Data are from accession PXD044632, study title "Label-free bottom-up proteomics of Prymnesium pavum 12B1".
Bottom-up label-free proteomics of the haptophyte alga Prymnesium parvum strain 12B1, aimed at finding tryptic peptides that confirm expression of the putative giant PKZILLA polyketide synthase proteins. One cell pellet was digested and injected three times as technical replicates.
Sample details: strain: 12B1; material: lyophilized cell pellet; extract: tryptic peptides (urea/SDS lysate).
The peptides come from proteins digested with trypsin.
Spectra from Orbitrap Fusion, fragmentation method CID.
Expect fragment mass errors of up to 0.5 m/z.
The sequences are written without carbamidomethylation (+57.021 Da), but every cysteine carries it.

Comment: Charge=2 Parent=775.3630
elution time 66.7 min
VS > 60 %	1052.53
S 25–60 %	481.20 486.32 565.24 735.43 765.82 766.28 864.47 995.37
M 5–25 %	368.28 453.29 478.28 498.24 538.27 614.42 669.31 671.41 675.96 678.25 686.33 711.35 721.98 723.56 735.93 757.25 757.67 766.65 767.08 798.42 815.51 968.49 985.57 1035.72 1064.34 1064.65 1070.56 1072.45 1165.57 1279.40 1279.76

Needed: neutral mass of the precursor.
Taking the proton mass 1.00728 off the m/z and then multiplying by 2 gives 1548.711 Da.

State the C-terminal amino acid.
Arginine (R)

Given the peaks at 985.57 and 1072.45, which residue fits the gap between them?
The gap equals 86.88 and corresponds to serine (S), which has a residue mass of 87.03.

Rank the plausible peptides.
GAAANLGMEGLSDTSR
Estimated confidence: 99%

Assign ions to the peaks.
1052.53 is y10 | 565.24 is y5 | 864.47 is y8 | 735.43 is y7 | 481.20 is b6-NH3 | 766.28 is prec-H2O++ | 995.37 is y9 | 1165.57 is y11 | 669.31 is b8-NH3 | 478.28 is y4 | 498.24 is b6 or y9++ | 815.51 is b9 | 968.49 is b11-NH3 | 798.42 is b9-NH3 | 368.28 is b5-NH3 | 678.25 is y6 | 538.27 is b7-NH3 | 985.57 is b11 | 1072.45 is b12 | 675.96 is y13++ | 1279.76 is y12 | 711.35 is y14++ | 686.33 is b8

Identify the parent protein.
HPt domain-containing protein (AB1Y20_005382, A0AB34J374), residues 122 to 137.

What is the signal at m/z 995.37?
The peak at m/z 995.37 is y9: the last 9 residues (MEGLSDTSR), charge 1+.

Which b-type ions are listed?
b8, b9, b11 and b12.